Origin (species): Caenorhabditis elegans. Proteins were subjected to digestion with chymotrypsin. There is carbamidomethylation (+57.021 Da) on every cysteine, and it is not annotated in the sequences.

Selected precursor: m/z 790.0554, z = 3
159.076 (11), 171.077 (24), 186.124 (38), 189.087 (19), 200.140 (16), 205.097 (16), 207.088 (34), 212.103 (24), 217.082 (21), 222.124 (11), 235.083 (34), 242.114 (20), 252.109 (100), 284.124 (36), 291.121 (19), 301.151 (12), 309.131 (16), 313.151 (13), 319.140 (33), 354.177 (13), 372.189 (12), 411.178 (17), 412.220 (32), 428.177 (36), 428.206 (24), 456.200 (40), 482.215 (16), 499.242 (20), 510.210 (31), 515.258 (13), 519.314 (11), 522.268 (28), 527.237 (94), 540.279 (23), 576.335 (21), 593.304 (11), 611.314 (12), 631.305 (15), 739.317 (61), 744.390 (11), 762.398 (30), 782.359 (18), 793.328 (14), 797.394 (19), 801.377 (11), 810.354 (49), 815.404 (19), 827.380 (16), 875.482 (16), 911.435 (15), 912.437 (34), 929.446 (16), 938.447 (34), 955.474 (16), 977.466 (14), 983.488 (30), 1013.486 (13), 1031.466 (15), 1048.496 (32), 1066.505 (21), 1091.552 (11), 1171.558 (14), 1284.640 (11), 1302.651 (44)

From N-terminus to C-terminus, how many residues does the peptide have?
Length: 23 residues.

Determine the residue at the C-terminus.
L/I (leucine or isoleucine).

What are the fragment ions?
y5 = 519.314; y6 = 576.335; y8 = 762.398; y9 = 875.482; y11 = 1091.552; y13 = 1302.651; b2 = 252.109; b3 = 309.131; b4 = 456.200; b5 = 527.237; b7 = 739.317; b8 = 810.354; b9 = 938.447; b10 = 1066.505; y8-18 = 744.390; y13-18 = 1284.640; b2-17 = 235.083; b3-18 = 291.121; b5-17 = 510.210; b8-17 = 793.328; b10-18 = 1048.496; a4 = 428.206; a5 = 499.242; a8 = 782.359; SA internal = 159.076; TS-18 internal = 171.077; GK internal = 186.124; TS internal = 189.087; AK internal = 200.140; GF internal = 205.097; PN internal = 212.103; TD internal = 217.082; APD internal = 284.124; PNT internal = 313.151; NGF internal = 319.140; GEGK internal = 372.189; PDAK internal = 412.220; PNTD internal = 428.177; PDAKQ internal = 540.279

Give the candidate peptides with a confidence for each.
HNGFAPDAKQPNTDLGEGKTSAL
Reliability: confident, 99%

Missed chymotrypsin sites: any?
Cleavage did not occur after F4 and L15; the total is 2.

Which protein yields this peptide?
Probable arginine kinase F46H5.3 (F46H5.3, Q10454), residues 128 to 150.